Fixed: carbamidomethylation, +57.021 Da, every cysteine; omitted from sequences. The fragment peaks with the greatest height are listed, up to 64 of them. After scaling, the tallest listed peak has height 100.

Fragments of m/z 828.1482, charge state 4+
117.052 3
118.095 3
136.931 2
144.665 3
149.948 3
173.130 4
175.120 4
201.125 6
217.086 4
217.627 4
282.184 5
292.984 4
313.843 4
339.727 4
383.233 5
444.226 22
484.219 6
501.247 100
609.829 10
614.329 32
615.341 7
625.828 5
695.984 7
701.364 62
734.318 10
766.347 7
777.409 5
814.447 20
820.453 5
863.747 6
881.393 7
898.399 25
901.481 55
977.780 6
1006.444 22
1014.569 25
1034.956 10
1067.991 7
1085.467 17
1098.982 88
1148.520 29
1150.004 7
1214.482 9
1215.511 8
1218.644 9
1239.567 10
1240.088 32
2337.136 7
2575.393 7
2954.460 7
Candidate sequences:
1. RETTMDFGM[+15.9949]EPHSLFTDGQVLSISLGPGDR 99%
Error: +5.9 ppm | From protein: SLAM family member 8 (SLAMF8, Q9P0V8) | Position in protein: 166-195
Identified fragments:
m/z 173.130: SL-CO internal
m/z 175.120: y1
m/z 201.125: SL internal
m/z 217.086: TD internal
m/z 444.226: y4
m/z 484.219: y5-NH3
m/z 501.247: y5
m/z 614.329: y6
m/z 701.364: y7
m/z 734.318: b6
m/z 814.447: y8
m/z 881.393: b7
m/z 898.399: b15²⁺
m/z 901.481: y9
m/z 1006.444: b17²⁺
m/z 1014.569: y10
m/z 1034.956: b18²⁺
m/z 1085.467: b9
m/z 1098.982: b19²⁺
m/z 1148.520: b20²⁺
m/z 1214.482: b10
m/z 1239.567: b22-H2O²⁺

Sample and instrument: Taxon: Homo sapiens. Protease used: trypsin. The fragmentation method was HCD.